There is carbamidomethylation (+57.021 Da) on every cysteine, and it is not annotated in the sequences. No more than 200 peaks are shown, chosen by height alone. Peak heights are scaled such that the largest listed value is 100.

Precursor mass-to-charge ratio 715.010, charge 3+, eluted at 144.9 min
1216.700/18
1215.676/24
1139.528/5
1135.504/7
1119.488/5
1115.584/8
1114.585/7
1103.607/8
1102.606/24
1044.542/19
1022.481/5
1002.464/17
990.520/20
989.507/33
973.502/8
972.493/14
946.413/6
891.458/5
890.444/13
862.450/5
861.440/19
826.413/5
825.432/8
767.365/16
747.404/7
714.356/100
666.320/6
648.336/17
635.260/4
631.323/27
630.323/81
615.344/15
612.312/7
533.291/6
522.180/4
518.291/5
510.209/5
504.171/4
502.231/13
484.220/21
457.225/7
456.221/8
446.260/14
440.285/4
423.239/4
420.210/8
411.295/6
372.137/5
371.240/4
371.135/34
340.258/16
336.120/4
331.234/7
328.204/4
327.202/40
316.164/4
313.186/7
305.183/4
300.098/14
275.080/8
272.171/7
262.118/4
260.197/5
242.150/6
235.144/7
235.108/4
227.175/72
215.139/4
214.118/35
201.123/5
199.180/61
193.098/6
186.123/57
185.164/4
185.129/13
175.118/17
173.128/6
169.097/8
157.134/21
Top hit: LLLAGYDDFNCNVW[+15.9949]DALK - high
Modifications: oxidation on W14
Monoisotopic mass: 2142.0092 Da
Share of listed intensity explained: 32%
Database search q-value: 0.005
Organism: Mus musculus
Neutral mass: 2142.008 Da
Residues the ladder does not order: G5-D8, N10-N12, L17-K18
Peak identities: a_2 at 199.18, b_2 at 227.18, internal LAG at 242.15, y_2 at 260.20, y_3 at 331.23, internal GYD at 336.12, b_3 at 340.26, b_4 at 411.30, y_4 at 446.26, y_8-18^2+ at 502.23, y_5-18 at 630.32, y_5-18 isotope at 631.32, y_5 at 648.34, y_6 at 747.40, b_8 at 861.44, b_8 isotope at 862.45, y_9 at 1135.50

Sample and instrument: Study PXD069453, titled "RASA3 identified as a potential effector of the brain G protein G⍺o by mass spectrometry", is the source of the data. Sample organism: Mus musculus. Recorded for this sample: material: whole brain lysate immunoprecipitate; treatment: anti-Gαo IP, GDP; dose: 100 µM nucleotide; extract: gel plug in-gel tryptic digest. The proteins had been digested by trypsin. Instrument used: Q Exactive Plus.